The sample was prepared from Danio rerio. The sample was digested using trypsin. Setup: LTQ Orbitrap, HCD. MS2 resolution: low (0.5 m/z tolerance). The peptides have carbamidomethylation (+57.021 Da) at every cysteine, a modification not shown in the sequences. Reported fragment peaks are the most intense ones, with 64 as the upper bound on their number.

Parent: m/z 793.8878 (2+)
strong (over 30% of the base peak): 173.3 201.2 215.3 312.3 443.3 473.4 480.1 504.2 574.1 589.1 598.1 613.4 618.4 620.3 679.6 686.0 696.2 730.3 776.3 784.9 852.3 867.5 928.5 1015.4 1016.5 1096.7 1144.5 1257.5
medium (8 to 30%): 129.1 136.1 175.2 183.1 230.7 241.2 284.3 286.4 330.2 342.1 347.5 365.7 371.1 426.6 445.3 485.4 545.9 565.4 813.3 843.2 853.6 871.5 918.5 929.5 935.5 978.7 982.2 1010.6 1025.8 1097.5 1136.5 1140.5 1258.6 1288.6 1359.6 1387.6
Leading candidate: VTELESGEEYKFR
P(correct): 99%
Elemental formula: C70H107N17O25
Calculated monoisotopic mass: 1585.7624 Da
Precursor mass error: -0.9 ppm
Share of listed intensity explained: 40%
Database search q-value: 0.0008
Source protein: Titin isoform X1 (ttn.2, A0AC58GHF7)
Organism: Danio rerio
Observed mass: 1585.761 Da
Stretches of unproven order: V1-T2, Y10-F12
Annotation: 1015.4 [y8] | 1144.5 [y9] | 312.3 [b3-H2O] | 928.5 [y7] | 784.9 [parent-H2O^2] | 613.4 [y4] | 443.3 [b4] | 201.2 [b2] | 1016.5 [y8+i] | 1257.5 [y10] | 173.3 [a2] | 175.2 [y1] | 330.2 [b3] | 183.1 [b2-H2O] | 136.1 [Y immonium] | 1258.6 [y10+i] | 871.5 [y6] | 929.5 [y7+i]